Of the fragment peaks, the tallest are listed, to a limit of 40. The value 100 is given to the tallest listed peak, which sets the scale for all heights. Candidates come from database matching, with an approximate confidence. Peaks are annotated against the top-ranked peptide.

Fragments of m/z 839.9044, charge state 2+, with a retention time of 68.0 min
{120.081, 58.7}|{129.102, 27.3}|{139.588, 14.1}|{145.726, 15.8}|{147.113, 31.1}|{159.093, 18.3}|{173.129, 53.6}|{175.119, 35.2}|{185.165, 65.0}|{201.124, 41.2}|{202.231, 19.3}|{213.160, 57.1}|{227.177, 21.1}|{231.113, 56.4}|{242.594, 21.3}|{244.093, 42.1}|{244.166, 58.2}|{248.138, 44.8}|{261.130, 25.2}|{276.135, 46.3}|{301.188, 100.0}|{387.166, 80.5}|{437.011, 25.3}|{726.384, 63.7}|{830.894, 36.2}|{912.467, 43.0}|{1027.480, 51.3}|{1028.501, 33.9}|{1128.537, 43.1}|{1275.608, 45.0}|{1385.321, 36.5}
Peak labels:
147.113	y1
244.166	y2
726.384	y7
912.467	y8
1027.480	y9
1128.537	y10
1275.608	y11
276.135	b2
129.102	y1-H2O
387.166	b3-NH3
248.138	a2
830.894	precursor-H2O(2+)
120.081	immonium F
159.093	immonium W
First choice: QFQFTDWPEQGAPK
P(correct): 0.99
Modified residues: none
Molecular formula: C78H107N19O23
Matched intensity: 49%
Precursor neutral mass: 1677.794 Da
Order not shown by the fragments: Q1-F2, P8-A12

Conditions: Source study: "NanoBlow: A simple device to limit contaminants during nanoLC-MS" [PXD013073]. The biological material was derived from Mus musculus. Sample conditions: material: brain tryptic digest; dose: 100 ng peptide injected. Enzyme used for proteolysis: trypsin. MS/MS on Q Exactive, fragmentation by HCD.